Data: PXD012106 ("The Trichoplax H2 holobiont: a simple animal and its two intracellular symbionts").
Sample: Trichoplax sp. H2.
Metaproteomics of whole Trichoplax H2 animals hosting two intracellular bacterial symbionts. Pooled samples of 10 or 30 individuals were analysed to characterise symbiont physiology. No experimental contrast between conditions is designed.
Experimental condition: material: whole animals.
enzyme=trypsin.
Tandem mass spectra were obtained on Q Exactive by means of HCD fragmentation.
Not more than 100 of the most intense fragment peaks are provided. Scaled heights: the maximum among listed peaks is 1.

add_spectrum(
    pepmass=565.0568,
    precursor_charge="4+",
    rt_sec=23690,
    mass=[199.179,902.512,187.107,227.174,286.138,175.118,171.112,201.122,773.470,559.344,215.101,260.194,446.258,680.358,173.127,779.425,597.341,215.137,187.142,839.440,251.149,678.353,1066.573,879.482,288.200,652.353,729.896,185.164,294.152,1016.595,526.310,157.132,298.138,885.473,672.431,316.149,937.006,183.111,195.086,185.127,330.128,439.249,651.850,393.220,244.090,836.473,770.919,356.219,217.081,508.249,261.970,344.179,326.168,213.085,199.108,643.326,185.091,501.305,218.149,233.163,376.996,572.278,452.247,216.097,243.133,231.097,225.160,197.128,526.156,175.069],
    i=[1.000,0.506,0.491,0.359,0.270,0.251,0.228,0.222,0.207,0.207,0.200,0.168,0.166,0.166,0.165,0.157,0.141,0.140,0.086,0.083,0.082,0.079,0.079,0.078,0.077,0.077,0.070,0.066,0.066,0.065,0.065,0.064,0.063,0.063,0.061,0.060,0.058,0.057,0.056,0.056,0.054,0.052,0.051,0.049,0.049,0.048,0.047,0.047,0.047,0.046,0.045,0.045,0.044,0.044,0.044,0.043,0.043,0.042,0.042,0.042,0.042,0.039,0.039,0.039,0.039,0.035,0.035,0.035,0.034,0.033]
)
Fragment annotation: 171.11 (b2) | 175.12 (y1) | 286.14 (b3) | 288.20 (y2) | 294.15 (int(VGH)) | 298.14 (int(DSL-H2O)) | 316.15 (int(DSL)) | 330.13 (int(DVD)) | 393.22 (int(VVGH)) | 526.31 (y4) | 597.34 (y5) | 643.33 (y11-NH3++) | 651.85 (y11++) | 652.35 (y11++ isotope) | 680.36 (y12++) | 729.90 (y13++) | 770.92 (y14-NH3++) | 779.43 (y14++) | 839.44 (y7) | 879.48 (y16++) | 937.01 (y17++) | 1066.57 (y9)
Sequences that fit:
#1 GLDVDSLVVGHVQVNQATHIR 99%
Precursor error: +0.3 ppm
Bonds covered: 14 of 20
Source protein: Large ribosomal subunit protein uL22 (TRIADDRAFT_37007, B3RI23)
Protein positions: 107-127
Residues whose order the peaks leave open: G1-L2, S6-L7, H11-V12, Q13-V14, N15-Q16, T18-H19